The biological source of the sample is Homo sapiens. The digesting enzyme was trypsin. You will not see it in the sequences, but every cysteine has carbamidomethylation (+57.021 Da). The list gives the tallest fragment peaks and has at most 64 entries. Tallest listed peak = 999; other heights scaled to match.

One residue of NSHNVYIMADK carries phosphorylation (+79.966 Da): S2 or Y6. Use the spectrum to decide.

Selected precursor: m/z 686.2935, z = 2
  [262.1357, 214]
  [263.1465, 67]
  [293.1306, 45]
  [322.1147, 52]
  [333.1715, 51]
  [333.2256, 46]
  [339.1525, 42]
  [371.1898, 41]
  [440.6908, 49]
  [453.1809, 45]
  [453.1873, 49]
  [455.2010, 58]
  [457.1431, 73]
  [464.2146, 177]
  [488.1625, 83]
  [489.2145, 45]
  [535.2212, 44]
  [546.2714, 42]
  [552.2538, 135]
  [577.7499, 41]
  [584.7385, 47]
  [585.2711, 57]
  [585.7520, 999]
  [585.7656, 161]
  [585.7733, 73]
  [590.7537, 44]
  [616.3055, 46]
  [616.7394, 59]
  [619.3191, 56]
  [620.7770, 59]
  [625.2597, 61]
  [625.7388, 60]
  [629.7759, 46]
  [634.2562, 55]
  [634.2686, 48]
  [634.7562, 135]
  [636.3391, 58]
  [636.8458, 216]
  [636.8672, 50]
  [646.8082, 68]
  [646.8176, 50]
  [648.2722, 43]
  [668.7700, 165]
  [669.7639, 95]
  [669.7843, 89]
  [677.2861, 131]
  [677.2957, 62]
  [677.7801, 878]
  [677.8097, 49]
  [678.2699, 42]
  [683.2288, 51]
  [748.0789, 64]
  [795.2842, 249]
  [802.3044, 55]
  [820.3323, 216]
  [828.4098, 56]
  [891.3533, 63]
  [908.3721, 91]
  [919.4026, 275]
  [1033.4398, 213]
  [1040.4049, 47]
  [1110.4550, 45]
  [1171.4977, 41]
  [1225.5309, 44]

There is a fit between y9^2 at 585.7520, y6 at 820.3323 and y7 at 919.4026 and Y6, and none between y9^2 at 585.7520, y6 at 820.3323 and y7 at 919.4026 and S2. Modification site Y6, peptide NSHNVY[Phospho]IMADK.

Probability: 0.99
Ions assigned: 262.1357: y2, 322.1147: b3-NH3, 333.1715: y3, 453.1809: b4, 464.2146: y4, 488.1625: int(Y[Phospho]IM), 535.2212: b5-NH3, 552.2538: b5, 585.7520: y9^2, 677.2861: p-H2O^2, 677.7801: p-NH3^2, 795.2842: b6, 820.3323: y6, 891.3533: b7-NH3, 908.3721: b7, 919.4026: y7, 1033.4398: y8, 1110.4550: b9